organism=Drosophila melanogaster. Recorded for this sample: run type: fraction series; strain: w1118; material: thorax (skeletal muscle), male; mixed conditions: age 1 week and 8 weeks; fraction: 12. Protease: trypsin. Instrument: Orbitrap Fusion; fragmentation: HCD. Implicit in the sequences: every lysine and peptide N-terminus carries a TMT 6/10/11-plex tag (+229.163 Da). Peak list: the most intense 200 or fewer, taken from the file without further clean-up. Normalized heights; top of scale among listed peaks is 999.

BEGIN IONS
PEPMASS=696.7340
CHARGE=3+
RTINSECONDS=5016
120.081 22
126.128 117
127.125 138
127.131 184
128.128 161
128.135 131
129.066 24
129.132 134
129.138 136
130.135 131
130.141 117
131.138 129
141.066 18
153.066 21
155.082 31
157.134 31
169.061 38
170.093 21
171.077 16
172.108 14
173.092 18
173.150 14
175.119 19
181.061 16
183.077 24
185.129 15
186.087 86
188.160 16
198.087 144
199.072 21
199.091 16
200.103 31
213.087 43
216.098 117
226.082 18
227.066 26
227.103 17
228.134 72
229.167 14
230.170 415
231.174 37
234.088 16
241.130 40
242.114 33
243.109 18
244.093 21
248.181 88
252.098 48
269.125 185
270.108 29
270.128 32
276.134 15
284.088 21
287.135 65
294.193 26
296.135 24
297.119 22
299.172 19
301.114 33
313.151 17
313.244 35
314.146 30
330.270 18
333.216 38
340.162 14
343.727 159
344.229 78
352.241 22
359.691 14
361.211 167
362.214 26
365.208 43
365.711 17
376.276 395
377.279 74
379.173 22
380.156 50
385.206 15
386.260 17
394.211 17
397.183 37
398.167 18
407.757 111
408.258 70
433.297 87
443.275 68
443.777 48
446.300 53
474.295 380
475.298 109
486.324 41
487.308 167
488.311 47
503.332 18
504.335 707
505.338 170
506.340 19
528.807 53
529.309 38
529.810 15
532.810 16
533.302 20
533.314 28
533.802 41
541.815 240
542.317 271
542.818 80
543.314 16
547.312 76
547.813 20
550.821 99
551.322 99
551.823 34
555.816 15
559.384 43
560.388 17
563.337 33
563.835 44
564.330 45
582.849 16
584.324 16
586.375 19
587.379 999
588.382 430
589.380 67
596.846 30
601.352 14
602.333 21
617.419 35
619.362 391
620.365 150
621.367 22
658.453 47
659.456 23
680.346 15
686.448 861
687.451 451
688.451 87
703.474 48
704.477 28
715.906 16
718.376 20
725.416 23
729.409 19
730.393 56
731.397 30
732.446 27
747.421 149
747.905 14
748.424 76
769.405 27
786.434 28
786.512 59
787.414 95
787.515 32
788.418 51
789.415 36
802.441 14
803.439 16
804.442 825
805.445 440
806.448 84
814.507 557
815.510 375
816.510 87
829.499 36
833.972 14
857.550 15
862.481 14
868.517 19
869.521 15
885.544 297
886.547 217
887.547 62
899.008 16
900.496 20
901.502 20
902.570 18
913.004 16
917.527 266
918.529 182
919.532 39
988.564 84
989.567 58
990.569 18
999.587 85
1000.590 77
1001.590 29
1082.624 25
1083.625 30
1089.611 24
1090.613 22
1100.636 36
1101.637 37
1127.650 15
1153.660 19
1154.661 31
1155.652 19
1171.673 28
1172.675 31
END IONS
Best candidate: MILVQANTAIGQDQK (0.99)
PTMs: only the fixed ones | Elemental formula: C85[13C]8H160N22[15N]2O27S | Mass error: -0.6 ppm | Bonds covered: 14 of 14 | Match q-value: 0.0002 | Observed mass: 2087.180 Da
Assignments:
  126.128 reporter
  127.125 reporter
  127.131 reporter
  128.128 reporter
  128.135 reporter
  129.132 reporter
  129.138 reporter
  130.135 reporter
  130.141 reporter
  131.138 reporter
  155.082 int. TA-H2O
  157.134 int. AI-CO
  172.108 int. QA-CO
  173.092 int. TA
  185.129 int. AI
  186.087 int. AN
  198.087 int. NT-H2O
  199.091 int. NT-H2O isotope
  200.103 int. QA
  216.098 int. NT
  228.134 int. VQ
  230.170 intact tag
  231.174 intact tag isotope
  244.093 int. QD
  269.125 int. ANT-H2O
  270.128 int. ANT-H2O isotope
  287.135 int. ANT
  299.172 int. VQA
  301.114 int. GQD
  314.146 int. QAN
  333.216 a1
  361.211 b1
  362.214 b1 isotope
  365.208 y4-H2O 2+
  365.711 y4-H2O 2+ isotope
  376.276 y1
  377.279 y1 isotope
  394.211 y5-NH3 2+
  446.300 a2
  474.295 b2
  475.298 b2 isotope
  486.324 y2-H2O
  487.308 y2-NH3
  488.311 y2-NH3 isotope
  504.335 y2
  505.338 y2 isotope
  506.340 y2 2nd isotope
  559.384 a3
  560.388 a3 isotope
  587.379 b3
  588.382 b3 isotope
  601.352 y3-H2O
  602.333 y9 2+
  619.362 y3
  620.365 y3 isotope
  621.367 y3 2nd isotope
  658.453 a4
  659.456 a4 isotope
  686.448 b4
  687.451 b4 isotope
  688.451 b4 2nd isotope
  729.409 y4-H2O
  730.393 y4-NH3
  731.397 y4-NH3 isotope
  747.421 y4
  748.424 y4 isotope
  786.434 y5-H2O
  786.512 a5
  787.414 y5-NH3
  787.515 a5 isotope
  788.418 y5-NH3 isotope
  789.415 y5-NH3 2nd isotope
  804.442 y5
  805.445 y5 isotope
  806.448 y5 2nd isotope
  814.507 b5
  815.510 b5 isotope
  816.510 b5 2nd isotope
  857.550 a6
  868.517 b6-NH3
  869.521 b6-NH3 isotope
  885.544 b6
  886.547 b6 isotope
  887.547 b6 2nd isotope
  900.496 y6-NH3
  901.502 y6-NH3 isotope
  917.527 y6
  918.529 y6 isotope
  919.532 y6 2nd isotope
  988.564 y7
  989.567 y7 isotope
  990.569 y7 2nd isotope
  999.587 b7
  1000.590 b7 isotope
  1001.590 b7 2nd isotope
  1082.624 b8-H2O
  1083.625 b8-H2O isotope
  1089.611 y8
  1090.613 y8 isotope
  1100.636 b8
  1101.637 b8 isotope
  1153.660 b9-H2O
  1171.673 b9
  1172.675 b9 isotope